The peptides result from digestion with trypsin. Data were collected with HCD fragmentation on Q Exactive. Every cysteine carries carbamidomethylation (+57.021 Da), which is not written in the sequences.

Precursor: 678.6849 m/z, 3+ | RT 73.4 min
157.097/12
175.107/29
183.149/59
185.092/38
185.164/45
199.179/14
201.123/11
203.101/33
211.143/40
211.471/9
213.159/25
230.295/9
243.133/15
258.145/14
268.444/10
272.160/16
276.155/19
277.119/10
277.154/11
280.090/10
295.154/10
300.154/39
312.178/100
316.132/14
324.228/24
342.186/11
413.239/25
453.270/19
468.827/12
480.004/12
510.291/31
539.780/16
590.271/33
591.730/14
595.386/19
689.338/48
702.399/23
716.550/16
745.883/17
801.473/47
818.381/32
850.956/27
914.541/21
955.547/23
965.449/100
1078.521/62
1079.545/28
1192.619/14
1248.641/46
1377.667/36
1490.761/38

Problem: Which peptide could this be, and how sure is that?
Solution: TTMPILEGILFEVYDHR (99%)

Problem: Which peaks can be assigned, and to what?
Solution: y2 312.18; y7 965.45; y8 1078.52; internal-PI-CO 183.15; y5 689.34; y10 1248.64; internal-PI 211.14; internal-LEG 300.15; y12 1490.76; b2-H2O 185.09; y11 1377.67; b2 203.10; y4 590.27; y6 818.38; internal-PILEG 510.29; a2 175.11; y14^2 850.96; internal-ILEG 413.24; internal-PIL 324.23; internal-PILE 453.27; y12^2 745.88; internal-LE 243.13; b3-H2O 316.13; internal-MPI 342.19; internal-FE 277.12; y2-NH3 295.15